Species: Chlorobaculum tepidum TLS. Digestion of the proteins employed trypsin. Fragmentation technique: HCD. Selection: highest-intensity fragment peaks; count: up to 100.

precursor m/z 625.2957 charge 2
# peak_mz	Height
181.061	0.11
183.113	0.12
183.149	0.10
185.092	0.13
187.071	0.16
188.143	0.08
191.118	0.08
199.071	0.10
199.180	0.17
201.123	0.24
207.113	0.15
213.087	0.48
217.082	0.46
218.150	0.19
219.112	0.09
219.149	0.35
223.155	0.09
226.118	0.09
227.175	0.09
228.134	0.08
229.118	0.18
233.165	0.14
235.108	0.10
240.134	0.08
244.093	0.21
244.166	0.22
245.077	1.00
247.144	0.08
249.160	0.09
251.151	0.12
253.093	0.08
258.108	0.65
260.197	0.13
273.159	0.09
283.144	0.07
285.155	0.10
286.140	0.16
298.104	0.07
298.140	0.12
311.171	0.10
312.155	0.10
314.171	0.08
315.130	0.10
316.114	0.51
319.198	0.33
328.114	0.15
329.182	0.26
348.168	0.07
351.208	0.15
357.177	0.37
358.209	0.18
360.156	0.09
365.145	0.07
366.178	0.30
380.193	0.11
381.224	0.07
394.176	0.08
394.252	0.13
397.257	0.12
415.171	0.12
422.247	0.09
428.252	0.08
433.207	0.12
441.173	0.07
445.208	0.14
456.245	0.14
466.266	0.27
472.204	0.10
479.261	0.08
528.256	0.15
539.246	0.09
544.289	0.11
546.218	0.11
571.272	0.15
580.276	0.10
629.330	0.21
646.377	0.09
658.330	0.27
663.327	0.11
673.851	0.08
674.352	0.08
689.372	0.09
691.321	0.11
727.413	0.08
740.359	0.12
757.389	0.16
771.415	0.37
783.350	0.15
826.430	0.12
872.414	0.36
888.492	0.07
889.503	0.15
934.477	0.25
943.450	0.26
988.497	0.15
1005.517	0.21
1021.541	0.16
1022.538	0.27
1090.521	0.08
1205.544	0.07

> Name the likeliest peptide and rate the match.
1) DEAYINYHPK (firm)

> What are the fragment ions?
y2 (244.166), y3 (381.224), y4 (544.289), y5 (658.330), y6 (771.415), y7 (934.477), y8 (1005.517), b2 (245.077), b3 (316.114), y8-NH3 (988.497), b3-H2O (298.104), a2 (217.082), NYH internal (415.171), INYH internal (528.256)

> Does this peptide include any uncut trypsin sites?
No.

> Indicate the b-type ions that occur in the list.
b2 and b3.

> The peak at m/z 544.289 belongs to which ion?
The peak at m/z 544.289 belongs to y4, i.e. the last 4 residues (YHPK), charge 1+.